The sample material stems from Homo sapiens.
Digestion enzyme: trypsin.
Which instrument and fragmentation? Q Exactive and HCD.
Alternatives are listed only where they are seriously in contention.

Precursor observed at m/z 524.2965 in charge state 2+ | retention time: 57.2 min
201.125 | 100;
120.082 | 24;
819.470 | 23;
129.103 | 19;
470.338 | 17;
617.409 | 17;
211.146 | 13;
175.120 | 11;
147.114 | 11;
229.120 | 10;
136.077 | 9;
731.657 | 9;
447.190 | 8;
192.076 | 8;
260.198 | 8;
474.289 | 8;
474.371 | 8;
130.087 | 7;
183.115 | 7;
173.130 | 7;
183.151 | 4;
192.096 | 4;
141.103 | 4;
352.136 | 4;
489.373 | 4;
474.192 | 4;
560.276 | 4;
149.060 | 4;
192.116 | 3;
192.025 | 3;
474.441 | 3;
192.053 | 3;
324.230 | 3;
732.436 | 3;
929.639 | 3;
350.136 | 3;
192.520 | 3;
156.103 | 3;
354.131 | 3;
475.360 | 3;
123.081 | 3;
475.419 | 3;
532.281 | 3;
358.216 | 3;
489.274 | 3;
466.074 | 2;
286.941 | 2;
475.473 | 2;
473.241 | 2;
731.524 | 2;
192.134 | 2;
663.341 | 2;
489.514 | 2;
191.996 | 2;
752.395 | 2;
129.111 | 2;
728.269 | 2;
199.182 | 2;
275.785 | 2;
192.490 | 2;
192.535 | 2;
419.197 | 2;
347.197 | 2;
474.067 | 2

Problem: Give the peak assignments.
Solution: 201.13 -> a2 | 120.08 -> F immonium | 819.47 -> y7 | 129.10 -> y1-H2O | 470.34 -> y4 | 617.41 -> y5 | 211.15 -> internal PL | 147.11 -> y1 | 229.12 -> b2 | 447.19 -> internal SDFP | 260.20 -> y2 | 130.09 -> y1-NH3 | 183.15 -> internal PL-CO | 324.23 -> internal PLI | 732.44 -> y6 | 350.14 -> internal SDF | 358.22 -> internal FPL | 473.24 -> internal DFPL

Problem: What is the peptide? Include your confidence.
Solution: DLSDFPLIK
Conf.: 99%
Other contenders: none found

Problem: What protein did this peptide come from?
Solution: DNA mismatch repair protein Msh3 (MSH3, P20585), residues 705 to 713.